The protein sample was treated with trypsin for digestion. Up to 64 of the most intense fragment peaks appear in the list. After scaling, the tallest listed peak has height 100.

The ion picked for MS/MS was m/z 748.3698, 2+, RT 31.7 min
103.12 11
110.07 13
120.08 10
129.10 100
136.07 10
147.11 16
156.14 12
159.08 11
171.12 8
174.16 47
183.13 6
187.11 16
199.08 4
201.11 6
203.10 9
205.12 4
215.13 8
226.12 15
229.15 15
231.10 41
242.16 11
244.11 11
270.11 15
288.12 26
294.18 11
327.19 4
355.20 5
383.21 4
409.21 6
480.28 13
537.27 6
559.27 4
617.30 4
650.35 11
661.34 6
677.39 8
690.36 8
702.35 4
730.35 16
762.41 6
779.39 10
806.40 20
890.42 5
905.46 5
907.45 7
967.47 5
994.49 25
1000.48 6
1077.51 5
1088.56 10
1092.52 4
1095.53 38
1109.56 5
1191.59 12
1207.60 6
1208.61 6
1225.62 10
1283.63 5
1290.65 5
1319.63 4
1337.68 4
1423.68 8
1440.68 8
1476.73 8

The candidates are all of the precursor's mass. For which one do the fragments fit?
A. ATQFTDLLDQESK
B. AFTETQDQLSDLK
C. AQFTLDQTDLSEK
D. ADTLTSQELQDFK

Candidate D.

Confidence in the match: 99%
Fragment matches:
- 409.21: y3+
- 537.27: y4+
- 650.35: y5+
- 779.39: y6+
- 907.45: y7+
- 994.49: y8+
- 1095.53: y9+
- 1208.61: y10+
- 288.12: b3+
- 129.10: y1-H2O+
- 890.42: y7-NH3+
- 1077.51: y9-H2O+
- 1191.59: y10-NH3+
- 270.11: b3-H2O+
- 120.08: imm. F